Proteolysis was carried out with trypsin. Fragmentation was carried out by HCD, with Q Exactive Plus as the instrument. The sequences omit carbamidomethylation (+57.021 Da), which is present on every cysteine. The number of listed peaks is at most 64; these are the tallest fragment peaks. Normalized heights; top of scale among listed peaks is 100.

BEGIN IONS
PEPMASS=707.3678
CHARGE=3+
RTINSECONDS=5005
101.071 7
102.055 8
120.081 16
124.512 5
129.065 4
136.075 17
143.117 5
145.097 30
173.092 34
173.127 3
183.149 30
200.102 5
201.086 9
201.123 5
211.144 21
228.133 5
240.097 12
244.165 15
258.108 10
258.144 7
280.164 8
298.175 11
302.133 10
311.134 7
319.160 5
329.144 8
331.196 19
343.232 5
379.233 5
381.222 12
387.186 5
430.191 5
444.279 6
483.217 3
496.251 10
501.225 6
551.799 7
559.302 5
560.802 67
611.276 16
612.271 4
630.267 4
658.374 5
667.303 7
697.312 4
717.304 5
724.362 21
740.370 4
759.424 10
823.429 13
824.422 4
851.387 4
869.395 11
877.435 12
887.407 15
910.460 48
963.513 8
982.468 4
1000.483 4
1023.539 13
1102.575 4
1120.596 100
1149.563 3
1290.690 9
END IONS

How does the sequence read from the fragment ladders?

Neutral precursor mass: 2119.082 Da, from m/z 707.3678 at charge 3+.

y series from the C-terminal end, starting value H2O + H+ (19.018):
y2 244.165: +225.147 = a mass that would fit K + P
y3 381.222: +137.057 = H
y4 496.251: +115.029 = D
y5 611.276: +115.025 = D
y6 724.362: +113.086 = L/I
y7 823.429: +99.067 = V
y8 910.460: +87.031 = S
y9 1023.539: +113.079 = L/I
y10 1120.596: +97.057 = P
y12 1290.690: +170.094 = a mass that would fit A + V, or G + L/I
From the last y ion up to MH+: 829.40 = a gap, left open

b ladder as read from the N-terminus, with a proton (1.007) as the base:
b2 173.092: +172.085 = a mass that would fit A + T
b3 302.133: +129.041 = E
b4 430.191: +128.058 = Q
b5 501.225: +71.034 = A
b6 630.267: +129.042 = E
b7 717.304: +87.037 = S
b9 887.407: +170.103 = a mass that would fit A + V, or G + L/I
b10 1000.483: +113.076 = L/I

Between the cleavages of b 717.304 and y 1290.690, by the precursor mass: 113.10 = L/I
Between the cleavages of b 887.407 and y 1290.690, by the precursor mass: 57.00 = G

Reading, N- to C-terminus: <172.085>EQAESLGLPLSVLDDH<225.147> (unresolved stretches are given as masses). Mass does not tell L from I, so L stands for either.

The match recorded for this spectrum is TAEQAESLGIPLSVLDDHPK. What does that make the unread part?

The gap of 172.085 is TA, calculated 172.085.
The gap of 225.147 is PK, calculated 225.148.
Total: 2119.080 Da calculated, 2119.082 Da from the precursor.

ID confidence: firm
Fragment annotation: {"1120.596": "y10", "560.802": "y10²⁺", "910.460": "y8", "173.092": "b2", "183.149": "IP-CO internal", "145.097": "a2", "724.362": "y6", "211.144": "IP internal", "611.276": "y5", "887.407": "b9", "244.165": "y2", "1023.539": "y9", "823.429": "y7", "381.222": "y3", "240.097": "EQ-H2O internal", "869.395": "b9-H2O", "298.175": "PLS internal", "496.251": "y4", "302.133": "b3", "258.108": "EQ internal", "201.086": "AE internal", "1290.690": "y12", "329.144": "AEQ internal", "102.055": "imm. E", "280.164": "PLS-H2O internal", "258.144": "SLG internal", "551.799": "y10-H2O²⁺", "311.134": "AEQ-H2O internal", "101.071": "imm. Q", "501.225": "b5", "430.191": "b4", "201.123": "SL internal", "717.304": "b7", "387.186": "ESLG internal", "200.102": "QA internal", "1000.483": "b10", "1102.575": "y10-H2O", "630.267": "b6", "982.468": "b10-H2O", "483.217": "b5-H2O", "173.127": "SL-CO internal"}
Probable second peptide in the scan: VQSGFTTYSGEGFTVDLPSK (3+), giving b2 228.133, y3 331.196, y4 444.279, y6 658.374, y7 759.424, y9 963.513